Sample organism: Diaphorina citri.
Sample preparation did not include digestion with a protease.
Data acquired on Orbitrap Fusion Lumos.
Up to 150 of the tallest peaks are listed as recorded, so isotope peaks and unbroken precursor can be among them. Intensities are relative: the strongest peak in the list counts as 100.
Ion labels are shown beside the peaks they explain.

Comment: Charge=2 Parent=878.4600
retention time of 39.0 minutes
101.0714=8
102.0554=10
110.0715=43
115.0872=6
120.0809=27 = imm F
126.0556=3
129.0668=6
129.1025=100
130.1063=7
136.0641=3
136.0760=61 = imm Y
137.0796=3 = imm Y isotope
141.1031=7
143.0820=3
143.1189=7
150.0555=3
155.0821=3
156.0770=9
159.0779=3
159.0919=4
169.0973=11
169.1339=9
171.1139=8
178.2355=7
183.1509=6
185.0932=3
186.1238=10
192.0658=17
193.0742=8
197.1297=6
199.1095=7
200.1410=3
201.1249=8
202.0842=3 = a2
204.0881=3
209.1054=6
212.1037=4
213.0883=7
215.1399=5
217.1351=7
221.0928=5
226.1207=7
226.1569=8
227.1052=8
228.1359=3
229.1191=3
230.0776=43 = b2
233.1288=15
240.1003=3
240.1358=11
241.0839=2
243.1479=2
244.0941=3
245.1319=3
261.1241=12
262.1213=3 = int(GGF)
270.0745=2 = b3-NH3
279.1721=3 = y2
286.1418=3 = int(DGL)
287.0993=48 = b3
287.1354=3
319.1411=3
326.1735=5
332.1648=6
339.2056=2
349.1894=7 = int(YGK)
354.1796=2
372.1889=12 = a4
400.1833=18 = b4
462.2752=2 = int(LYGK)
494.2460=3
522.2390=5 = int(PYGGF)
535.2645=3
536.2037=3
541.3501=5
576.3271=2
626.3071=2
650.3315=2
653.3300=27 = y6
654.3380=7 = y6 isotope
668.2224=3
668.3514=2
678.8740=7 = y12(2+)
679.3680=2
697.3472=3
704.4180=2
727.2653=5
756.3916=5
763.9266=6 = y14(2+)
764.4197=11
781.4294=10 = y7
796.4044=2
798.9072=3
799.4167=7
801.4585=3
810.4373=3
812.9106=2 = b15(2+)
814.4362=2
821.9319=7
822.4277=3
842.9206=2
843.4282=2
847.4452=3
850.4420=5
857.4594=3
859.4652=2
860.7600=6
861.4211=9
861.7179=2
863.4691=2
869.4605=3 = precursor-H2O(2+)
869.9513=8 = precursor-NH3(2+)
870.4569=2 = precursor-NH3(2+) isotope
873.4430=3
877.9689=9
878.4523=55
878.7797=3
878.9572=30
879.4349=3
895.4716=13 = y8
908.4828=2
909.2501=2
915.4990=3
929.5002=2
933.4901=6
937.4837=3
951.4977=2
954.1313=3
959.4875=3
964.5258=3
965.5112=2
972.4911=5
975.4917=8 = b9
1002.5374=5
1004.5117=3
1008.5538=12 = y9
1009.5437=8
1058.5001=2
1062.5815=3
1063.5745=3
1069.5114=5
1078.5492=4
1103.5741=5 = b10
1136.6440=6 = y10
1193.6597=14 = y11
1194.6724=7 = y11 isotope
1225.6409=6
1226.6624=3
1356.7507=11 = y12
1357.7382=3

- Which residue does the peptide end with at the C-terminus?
  L/I (leucine or isoleucine).

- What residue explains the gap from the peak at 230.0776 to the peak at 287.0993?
  Observed difference: 57.0217. Matching residue: glycine (G). Residue mass: 57.0215.

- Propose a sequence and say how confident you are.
  NDGLYGKINKPYGGFL
Certainty: 0.99

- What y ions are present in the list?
  y2, y6, y7, y8, y9, y10, y11, y12 and y14.

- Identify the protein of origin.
  Skin secretory protein xP2-like (LOC108252384, A0A1S4EBM6), residues 517 to 532.